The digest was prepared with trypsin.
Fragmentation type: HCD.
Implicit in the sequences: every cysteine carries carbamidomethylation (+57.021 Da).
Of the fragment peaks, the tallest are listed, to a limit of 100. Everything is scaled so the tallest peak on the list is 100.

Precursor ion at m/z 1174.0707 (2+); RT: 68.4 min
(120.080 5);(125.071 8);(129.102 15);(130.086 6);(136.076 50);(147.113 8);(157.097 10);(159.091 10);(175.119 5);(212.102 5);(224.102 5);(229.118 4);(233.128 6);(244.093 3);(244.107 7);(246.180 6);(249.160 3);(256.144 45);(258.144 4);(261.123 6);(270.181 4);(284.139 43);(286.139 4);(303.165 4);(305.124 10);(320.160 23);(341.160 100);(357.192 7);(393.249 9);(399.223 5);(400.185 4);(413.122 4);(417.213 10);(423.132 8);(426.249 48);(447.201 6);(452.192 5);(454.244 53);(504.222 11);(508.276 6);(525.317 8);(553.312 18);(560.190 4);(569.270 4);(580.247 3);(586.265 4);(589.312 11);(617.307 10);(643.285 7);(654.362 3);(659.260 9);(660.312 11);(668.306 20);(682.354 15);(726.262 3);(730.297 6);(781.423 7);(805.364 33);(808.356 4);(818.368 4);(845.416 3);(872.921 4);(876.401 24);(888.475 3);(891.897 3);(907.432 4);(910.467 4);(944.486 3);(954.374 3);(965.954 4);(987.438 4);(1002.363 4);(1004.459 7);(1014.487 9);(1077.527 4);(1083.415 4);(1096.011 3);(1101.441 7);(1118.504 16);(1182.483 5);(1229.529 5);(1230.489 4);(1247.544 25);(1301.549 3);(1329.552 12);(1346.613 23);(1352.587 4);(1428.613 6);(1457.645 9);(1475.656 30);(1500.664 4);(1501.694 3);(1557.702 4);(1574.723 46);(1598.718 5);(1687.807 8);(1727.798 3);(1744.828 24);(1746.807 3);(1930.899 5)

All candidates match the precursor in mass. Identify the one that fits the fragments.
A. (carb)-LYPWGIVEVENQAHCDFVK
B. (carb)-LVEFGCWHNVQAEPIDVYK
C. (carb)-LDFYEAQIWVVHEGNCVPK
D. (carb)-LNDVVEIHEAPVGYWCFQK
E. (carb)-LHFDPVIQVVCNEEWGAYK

Answer: A, (carb)-LYPWGIVEVENQAHCDFVK. Matched b and y ion counts: 24 for A, 4 for B, 4 for C, 3 for D and 3 for E.

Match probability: 99%
Ions assigned:
m/z 120.080: immonium F
m/z 129.102: a1
m/z 130.086: y1-17
m/z 136.076: immonium Y
m/z 147.113: y1
m/z 157.097: b1
m/z 159.091: immonium W
m/z 229.118: internal-VE
m/z 233.128: internal-YP-28
m/z 244.093: internal-EN
m/z 244.107: internal-WG
m/z 246.180: y2
m/z 256.144: internal-PW-28
m/z 261.123: internal-YP
m/z 270.181: internal-GIV
m/z 284.139: internal-PW
m/z 320.160: b2
m/z 341.160: internal-PWG
m/z 357.192: internal-WGI
m/z 393.249: y3
m/z 399.223: internal-GIVE
m/z 413.122: internal-HCD
m/z 417.213: b3
m/z 423.132: internal-CDF
m/z 447.201: internal-YPW
m/z 454.244: internal-PWGI
m/z 504.222: internal-YPWG
m/z 508.276: y4
m/z 553.312: internal-PWGIV
m/z 560.190: internal-HCDF
m/z 660.312: b5
m/z 668.306: y5
m/z 682.354: internal-PWGIVE
m/z 805.364: y6
m/z 872.921: y15^2+
m/z 876.401: y7
m/z 965.954: y16^2+
m/z 987.438: y8-17
m/z 1004.459: y8
m/z 1014.487: y17^2+
m/z 1096.011: y18^2+
m/z 1118.504: y9
m/z 1229.529: y10-18
m/z 1247.544: y10
m/z 1346.613: y11
m/z 1457.645: y12-18
m/z 1475.656: y12
m/z 1557.702: y13-17
m/z 1574.723: y13
m/z 1687.807: y14
m/z 1727.798: y15-17
m/z 1744.828: y15
m/z 1930.899: y16